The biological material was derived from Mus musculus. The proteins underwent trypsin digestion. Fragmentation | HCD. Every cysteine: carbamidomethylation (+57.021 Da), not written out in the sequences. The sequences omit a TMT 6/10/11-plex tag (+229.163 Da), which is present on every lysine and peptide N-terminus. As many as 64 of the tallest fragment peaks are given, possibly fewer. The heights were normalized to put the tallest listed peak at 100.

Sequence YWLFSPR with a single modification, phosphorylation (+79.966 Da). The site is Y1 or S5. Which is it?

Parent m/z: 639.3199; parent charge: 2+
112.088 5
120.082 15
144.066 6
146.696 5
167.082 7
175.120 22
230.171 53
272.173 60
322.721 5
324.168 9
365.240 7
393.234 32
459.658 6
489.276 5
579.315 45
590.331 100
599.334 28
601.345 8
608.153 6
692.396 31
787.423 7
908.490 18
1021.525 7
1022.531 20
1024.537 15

Localization to S5 is in line with b1 at 393.234, b2 at 579.315 and b3 at 692.396; localization to Y1 is not. The site is S5: YWLFS[Phospho]PR.

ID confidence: 99%
Marked peaks: 112.09 R-NH3 immonium, 120.08 F immonium, 175.12 y1, 230.17 tag ion, 272.17 y2, 365.24 a1, 393.23 b1, 579.32 b2, 590.33 prec-H3PO4²⁺, 601.35 y5-H3PO4, 692.40 b3, 787.42 y6-H3PO4, 908.49 b5-H3PO4